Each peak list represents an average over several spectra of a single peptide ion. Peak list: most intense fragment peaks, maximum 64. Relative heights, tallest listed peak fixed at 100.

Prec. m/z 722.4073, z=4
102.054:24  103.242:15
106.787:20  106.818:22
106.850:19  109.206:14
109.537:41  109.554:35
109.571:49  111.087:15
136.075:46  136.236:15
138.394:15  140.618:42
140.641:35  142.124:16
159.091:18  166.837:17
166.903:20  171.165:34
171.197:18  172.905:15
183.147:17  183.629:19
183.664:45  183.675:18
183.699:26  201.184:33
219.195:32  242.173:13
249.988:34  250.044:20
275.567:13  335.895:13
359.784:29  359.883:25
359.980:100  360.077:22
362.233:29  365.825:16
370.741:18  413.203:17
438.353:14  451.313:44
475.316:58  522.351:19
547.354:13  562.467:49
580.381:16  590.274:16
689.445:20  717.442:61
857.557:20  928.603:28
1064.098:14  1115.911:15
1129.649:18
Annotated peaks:
y1 +K[+304.2054]: 451.313
y2 +A: 522.351
b1 +[+304.2054]-G: 362.233
b2 +I: 475.316
b4 +IE: 717.442
b8: 1129.649
a4: 689.445
imm E: 102.054
imm Y: 136.075
ID: [+304.2054]-GIIEPISDVYVNLVNADFTAK[+304.2054]
Certainty: 85%
Elemental formula: C118[13C]14H212N30[15N]2O39
Monoisotopic mass: 2885.6000 Da
Cleavages seen: 6 of 20

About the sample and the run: Organism of origin: Arabidopsis thaliana. MS/MS fragmentation: HCD.